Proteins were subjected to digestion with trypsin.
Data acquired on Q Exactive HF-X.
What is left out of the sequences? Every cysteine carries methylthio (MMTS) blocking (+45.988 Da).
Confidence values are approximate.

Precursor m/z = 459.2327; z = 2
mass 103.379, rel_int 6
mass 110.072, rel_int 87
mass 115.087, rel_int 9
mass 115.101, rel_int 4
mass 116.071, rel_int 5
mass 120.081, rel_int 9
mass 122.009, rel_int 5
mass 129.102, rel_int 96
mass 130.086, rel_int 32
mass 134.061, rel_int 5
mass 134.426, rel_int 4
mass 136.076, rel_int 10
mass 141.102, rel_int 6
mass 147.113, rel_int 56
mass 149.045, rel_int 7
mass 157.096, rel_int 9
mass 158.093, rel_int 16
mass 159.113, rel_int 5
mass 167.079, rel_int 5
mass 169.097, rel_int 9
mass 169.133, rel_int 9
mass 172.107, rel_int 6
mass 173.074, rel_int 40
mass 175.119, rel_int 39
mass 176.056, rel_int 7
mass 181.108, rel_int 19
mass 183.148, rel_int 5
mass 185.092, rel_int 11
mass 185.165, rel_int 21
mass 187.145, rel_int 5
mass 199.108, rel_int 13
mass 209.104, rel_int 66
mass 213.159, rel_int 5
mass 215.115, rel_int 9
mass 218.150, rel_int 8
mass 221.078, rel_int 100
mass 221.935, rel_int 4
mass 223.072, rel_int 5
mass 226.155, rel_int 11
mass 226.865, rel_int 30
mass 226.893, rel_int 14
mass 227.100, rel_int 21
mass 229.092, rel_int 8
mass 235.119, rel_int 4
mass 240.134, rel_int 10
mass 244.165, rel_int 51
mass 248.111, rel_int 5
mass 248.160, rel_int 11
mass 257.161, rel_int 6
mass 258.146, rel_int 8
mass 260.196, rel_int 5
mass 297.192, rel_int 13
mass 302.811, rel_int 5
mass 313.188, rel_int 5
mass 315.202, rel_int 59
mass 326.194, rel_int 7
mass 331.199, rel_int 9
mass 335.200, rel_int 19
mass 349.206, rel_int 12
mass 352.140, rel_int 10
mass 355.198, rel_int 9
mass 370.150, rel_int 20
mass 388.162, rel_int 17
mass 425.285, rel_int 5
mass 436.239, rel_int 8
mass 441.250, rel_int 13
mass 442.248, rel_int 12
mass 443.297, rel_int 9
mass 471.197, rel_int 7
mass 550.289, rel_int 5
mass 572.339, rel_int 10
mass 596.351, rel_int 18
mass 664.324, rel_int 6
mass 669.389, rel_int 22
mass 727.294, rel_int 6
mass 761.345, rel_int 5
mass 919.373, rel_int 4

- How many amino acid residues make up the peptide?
  A total of 8 residues.

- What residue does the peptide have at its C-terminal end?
  Lysine (K).

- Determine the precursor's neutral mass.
  916.451 Da, obtained as 2 × (m/z − 1.00728).

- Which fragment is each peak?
  122.01 a1; 129.10 y1-H2O; 130.09 y1-NH3; 147.11 y1; 218.15 y2; 221.08 a2; 297.19 y3-H2O; 315.20 y3; 326.19 y6-H2O(2+); 335.20 y6(2+); 355.20 int. PEK; 425.29 y4-H2O; 443.30 y4; 572.34 y5; 669.39 y6

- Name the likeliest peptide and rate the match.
  CVPEKPAK
Reliability: 99%

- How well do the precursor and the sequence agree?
  The expected m/z is 459.2328, making the error -0.2 ppm.

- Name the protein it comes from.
  Little elongation complex subunit 1 (ICE1, Q9Y2F5), residues 228 to 235.

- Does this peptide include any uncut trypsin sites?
  Count: 0.

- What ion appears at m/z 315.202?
  What appears at m/z 315.202 is y3, namely the last 3 residues (PAK), charge 1+.